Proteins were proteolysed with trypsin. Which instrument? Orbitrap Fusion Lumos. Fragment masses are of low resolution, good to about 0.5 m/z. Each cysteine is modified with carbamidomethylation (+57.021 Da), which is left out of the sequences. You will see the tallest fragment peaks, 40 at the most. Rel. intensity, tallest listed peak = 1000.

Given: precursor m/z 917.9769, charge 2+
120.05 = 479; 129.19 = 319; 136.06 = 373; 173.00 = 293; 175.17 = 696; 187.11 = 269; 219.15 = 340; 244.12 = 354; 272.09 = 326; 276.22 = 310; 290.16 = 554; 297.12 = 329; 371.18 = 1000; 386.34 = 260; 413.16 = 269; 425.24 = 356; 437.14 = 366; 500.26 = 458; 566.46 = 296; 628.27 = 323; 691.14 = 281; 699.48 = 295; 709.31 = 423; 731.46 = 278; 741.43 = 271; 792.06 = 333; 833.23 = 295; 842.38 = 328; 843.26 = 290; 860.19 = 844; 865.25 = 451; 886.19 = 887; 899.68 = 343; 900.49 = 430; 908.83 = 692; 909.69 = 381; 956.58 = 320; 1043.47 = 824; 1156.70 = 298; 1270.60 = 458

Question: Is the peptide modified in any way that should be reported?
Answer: Yes. To report: oxidation on M4.

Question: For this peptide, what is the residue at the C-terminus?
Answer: R, that is, arginine.

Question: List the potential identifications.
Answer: AAFM(+15.99)QNISNTLKEPVR - 0.99

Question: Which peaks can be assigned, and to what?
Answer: y(1)+ 175.17, y(3)+ 371.18, y(4)+ 500.26, y(5)+ 628.27, y(6)+ 741.43, y(7)+ 842.38, y(8)+ 956.58, y(9)+ 1043.47, y(10)+ 1156.70, y(11)+ 1270.60, b(3)+ 290.16, b(4)+ 437.14, b(3)-H2O+ 272.09, prec-H2O++ 908.83, Imm-F 120.05

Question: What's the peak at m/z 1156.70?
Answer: The peak at m/z 1156.70 belongs to y(10)+, i.e. the last 10 residues (ISNTLKEPVR), charge 1+.

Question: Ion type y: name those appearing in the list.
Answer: y1, y3, y4, y5, y6, y7, y8, y9, y10 and y11.

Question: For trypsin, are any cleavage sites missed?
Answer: 1 in total, after K12.

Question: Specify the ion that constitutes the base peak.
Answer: That's y(3)+ at m/z 371.18, in other words the last 3 residues (PVR), charge 1+.